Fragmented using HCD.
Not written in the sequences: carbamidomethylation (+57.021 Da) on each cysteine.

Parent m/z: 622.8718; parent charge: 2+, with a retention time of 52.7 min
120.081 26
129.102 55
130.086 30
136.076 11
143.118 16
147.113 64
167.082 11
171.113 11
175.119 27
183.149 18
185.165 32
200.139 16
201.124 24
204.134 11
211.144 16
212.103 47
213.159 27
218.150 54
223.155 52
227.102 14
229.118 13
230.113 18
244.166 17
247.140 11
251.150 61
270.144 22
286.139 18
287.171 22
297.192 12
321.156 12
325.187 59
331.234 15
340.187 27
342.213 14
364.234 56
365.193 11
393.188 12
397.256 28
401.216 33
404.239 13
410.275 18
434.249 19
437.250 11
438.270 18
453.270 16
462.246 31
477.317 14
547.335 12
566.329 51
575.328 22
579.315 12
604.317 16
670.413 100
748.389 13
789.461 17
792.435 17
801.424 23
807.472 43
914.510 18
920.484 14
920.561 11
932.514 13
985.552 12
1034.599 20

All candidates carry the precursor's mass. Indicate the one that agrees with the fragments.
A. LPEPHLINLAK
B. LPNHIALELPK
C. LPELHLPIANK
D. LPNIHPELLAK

D fits best. Per candidate, the matched b and y ions number 8 for A, 10 for B, 6 for C and 16 for D.

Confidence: very high
Assignments: 129.102: y(1)-H2O, 130.086: y(1)-NH3, 147.113: y(1), 183.149: a(2), 200.139: y(2)-H2O, 201.124: y(2)-NH3, 211.144: b(2), 212.103: int PN, 218.150: y(2), 223.155: int IH-CO, 227.102: int PE, 251.150: int IH, 297.192: a(3), 325.187: b(3), 331.234: y(3), 340.187: int PEL, 365.193: int NIH, 401.216: b(7)^2+, 404.239: y(7)^2+, 410.275: a(4), 438.270: b(4), 453.270: int PELL, 462.246: int PNIH, 547.335: a(5), 566.329: y(10)^2+, 575.328: b(5), 670.413: y(6), 789.461: y(7)-H2O, 801.424: b(7), 807.472: y(7), 914.510: b(8), 920.561: y(8), 1034.599: y(9)